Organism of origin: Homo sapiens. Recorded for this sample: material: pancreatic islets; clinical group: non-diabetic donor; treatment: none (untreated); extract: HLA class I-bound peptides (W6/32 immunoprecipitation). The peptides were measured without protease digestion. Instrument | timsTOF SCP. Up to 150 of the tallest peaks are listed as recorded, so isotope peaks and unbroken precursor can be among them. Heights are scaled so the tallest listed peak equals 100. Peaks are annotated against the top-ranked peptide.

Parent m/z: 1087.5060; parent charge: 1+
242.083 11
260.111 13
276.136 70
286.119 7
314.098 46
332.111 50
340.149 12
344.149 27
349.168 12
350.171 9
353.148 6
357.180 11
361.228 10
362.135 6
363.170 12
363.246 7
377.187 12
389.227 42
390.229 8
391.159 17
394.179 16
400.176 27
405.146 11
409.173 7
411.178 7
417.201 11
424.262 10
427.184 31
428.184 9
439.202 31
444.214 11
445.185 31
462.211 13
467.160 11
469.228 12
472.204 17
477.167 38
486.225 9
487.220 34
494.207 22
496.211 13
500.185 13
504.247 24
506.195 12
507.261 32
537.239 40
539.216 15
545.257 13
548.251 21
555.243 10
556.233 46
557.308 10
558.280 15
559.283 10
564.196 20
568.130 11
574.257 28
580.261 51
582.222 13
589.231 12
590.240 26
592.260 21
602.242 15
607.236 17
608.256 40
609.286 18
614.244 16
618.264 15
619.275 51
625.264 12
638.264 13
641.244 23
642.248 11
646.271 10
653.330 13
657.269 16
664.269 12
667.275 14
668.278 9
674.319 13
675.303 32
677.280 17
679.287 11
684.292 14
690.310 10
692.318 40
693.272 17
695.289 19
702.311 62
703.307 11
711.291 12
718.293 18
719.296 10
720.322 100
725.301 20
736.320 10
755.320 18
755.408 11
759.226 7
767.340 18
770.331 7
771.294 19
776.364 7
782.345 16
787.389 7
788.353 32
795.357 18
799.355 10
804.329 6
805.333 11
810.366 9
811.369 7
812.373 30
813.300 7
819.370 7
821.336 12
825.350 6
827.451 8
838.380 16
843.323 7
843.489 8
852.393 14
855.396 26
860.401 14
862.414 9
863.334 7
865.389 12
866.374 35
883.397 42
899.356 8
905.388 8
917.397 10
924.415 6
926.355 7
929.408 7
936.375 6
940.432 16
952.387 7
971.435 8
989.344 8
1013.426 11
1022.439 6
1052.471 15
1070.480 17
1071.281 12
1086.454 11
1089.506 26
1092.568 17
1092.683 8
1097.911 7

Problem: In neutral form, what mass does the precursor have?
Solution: The neutral mass is 1086.499 Da, from (m/z − 1.00728) × 1.

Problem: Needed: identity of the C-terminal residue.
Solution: V, valine.

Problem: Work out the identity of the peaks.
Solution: y4 (469.23); y7 (812.37); y8 (940.43); b2 (276.14); b3 (389.23); b4 (504.25); b5 (619.28); b6 (720.32); b7 (883.40); y3-H2O (350.17); b4-NH3 (487.22); b5-NH3 (602.24); b6-H2O (702.31); b7-H2O (865.39); b7-NH3 (866.37); a3 (361.23); a7 (855.40); p-NH3 (1070.48); DDT-H2O internal (314.10); DDT internal (332.11); IDD internal (344.15); QID internal (357.18); QIDD internal (472.20); b3 13C (390.23); b6-H2O 13C (703.31)

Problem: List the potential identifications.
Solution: FQIDDTYSV (secure)

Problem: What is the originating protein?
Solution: GTP-binding protein 1 (GTPBP1, O00178), residues 397 to 405.

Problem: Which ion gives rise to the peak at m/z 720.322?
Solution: Peak at m/z 720.322, assigned b6: the first 6 residues (FQIDDT), charge 1+.